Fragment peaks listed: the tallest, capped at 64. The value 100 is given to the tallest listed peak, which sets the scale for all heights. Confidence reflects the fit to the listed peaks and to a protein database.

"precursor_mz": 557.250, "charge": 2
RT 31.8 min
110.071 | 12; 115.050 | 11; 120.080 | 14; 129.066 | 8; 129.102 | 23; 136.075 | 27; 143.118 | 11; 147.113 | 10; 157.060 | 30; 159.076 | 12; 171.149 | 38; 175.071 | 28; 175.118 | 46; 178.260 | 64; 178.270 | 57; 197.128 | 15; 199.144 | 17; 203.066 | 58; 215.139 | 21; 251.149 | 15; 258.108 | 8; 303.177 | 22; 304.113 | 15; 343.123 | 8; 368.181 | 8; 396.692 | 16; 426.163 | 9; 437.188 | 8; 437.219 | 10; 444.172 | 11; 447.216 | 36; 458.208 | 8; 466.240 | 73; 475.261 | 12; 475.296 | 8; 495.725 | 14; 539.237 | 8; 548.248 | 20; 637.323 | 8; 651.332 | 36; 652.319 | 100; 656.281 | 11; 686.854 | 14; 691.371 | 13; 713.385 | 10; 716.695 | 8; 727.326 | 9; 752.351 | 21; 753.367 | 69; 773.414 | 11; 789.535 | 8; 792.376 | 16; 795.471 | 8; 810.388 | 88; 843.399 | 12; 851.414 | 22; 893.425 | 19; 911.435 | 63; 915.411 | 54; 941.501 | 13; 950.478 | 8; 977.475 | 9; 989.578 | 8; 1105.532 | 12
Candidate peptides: {"SDTGTWYQR": "near certain, 99%"}
Modified residues: none | Explained intensity: 50% | Bonds covered: 7 of 8 | Precursor neutral mass: 1112.485 Da | Order not shown by the fragments: S1-D2
Fragment assignments: {"175.118": "y(1)", "303.177": "y(2)", "466.240": "y(3)", "652.319": "y(4)", "753.367": "y(5)", "810.388": "y(6)", "911.435": "y(7)", "203.066": "b(2)", "304.113": "b(3)", "368.181": "y(5)-18^2", "792.376": "y(6)-18", "396.692": "y(6)-18^2", "893.425": "y(7)-18", "447.216": "y(7)-18^2", "343.123": "b(4)-18", "444.172": "b(5)-18", "175.071": "a(2)", "548.248": "precursor-18^2", "159.076": "int(TG)", "136.075": "imm(Y)"}

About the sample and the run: Baboons were injected in the striatum with small or large alpha-synuclein proteopathic seeds purified from Parkinson's disease brains to study prion-like spreading in primates. Proteomics of the putamen (local) and entorhinal cortex (distant) was performed to assess temporal and spatial responses to seed injection. Experimental condition: organism: Papio (baboon). The digesting enzyme was trypsin. Mass spectrometer: Orbitrap Fusion Lumos. Fragmentation method: HCD.